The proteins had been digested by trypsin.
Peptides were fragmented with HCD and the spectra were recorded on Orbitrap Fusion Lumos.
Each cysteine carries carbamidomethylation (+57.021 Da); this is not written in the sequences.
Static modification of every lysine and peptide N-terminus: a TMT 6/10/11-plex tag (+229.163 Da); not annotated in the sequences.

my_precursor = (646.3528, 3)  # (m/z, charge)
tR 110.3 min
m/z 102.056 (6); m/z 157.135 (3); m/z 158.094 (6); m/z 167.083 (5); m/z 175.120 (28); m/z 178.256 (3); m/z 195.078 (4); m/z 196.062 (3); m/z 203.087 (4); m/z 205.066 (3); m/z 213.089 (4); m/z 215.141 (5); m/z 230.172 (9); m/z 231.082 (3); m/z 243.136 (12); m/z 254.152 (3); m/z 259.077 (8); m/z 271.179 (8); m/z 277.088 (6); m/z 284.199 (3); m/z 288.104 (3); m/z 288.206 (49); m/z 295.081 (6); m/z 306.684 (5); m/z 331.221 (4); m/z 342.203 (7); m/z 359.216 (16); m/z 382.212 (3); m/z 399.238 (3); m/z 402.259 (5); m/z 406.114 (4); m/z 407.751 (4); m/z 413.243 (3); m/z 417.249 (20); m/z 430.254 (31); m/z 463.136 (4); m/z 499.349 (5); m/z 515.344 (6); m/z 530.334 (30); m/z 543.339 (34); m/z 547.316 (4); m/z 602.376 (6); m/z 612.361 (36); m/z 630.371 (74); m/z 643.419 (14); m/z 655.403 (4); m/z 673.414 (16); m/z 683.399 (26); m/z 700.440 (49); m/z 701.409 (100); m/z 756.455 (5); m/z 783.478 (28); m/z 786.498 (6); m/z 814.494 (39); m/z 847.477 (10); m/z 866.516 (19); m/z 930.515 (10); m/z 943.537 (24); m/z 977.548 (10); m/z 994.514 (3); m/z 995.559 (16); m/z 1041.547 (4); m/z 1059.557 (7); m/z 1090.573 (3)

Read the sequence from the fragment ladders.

Since the precursor at m/z 646.3528 has charge 3+, its neutral mass is 1936.037 Da.

The y-ion series, read from the C-terminus, with a start of 19.018 (water plus a proton):
y1 175.120: +156.102 = R
y2 288.206: +113.086 = L/I
y3 417.249: +129.043 = E
y4 530.334: +113.085 = L/I
y5 643.419: +113.085 = L/I
y6 700.440: +57.021 = G
y7 847.477: +147.037 = M(+15.99)
y8 994.514: +147.037 = M(+15.99)
Interval from the last y ion to the full peptide (MH+): 942.53 = an unassigned stretch

The b series is read from the N-terminus and starts from a proton (1.007):
b1 359.216: +358.209 = E with the terminal +229.16
b2 430.254: +71.038 = A
b3 543.339: +113.085 = L/I
b4 630.371: +87.032 = S
b5 701.409: +71.038 = A
b6 814.494: +113.085 = L/I
b7 943.537: +129.043 = E
b8 1090.573: +147.036 = M(+15.99)

Peptide match EALSALEM[Oxidation]M[Oxidation]GLLEIR; calc. mass 1936.021 Da. The ladders do not distinguish L from I.

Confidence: 99%
Ion assignments: imm E = 102.06 | y1-NH3 = 158.09 | y1 = 175.12 | int. M[Oxidation]G = 205.07 | int. LE-CO = 215.14 | whole tag = 230.17 | int. LE = 243.14 | int. EM[Oxidation]-H2O = 259.08 | y2-NH3 = 271.18 | int. EM[Oxidation] = 277.09 | int. GLL = 284.20 | y2 = 288.21 | int. M[Oxidation]M[Oxidation] = 295.08 | a1 = 331.22 | b1 = 359.22 | y3-H2O = 399.24 | a2 = 402.26 | int. GLLE = 413.24 | y3 = 417.25 | b2 = 430.25 | a3 = 515.34 | y4 = 530.33 | b3 = 543.34 | a4 = 602.38 | b4-H2O = 612.36 | b4 = 630.37 | y5 = 643.42 | a5 = 673.41 | b5-H2O = 683.40 | y6 = 700.44 | b5 = 701.41 | y7-CH4SO = 783.48 | a6 = 786.50 | b6 = 814.49 | y7 = 847.48 | y8-CH4SO = 930.52 | b7 = 943.54 | y8 = 994.51 | y9-CH4SO = 1059.56 | b8 = 1090.57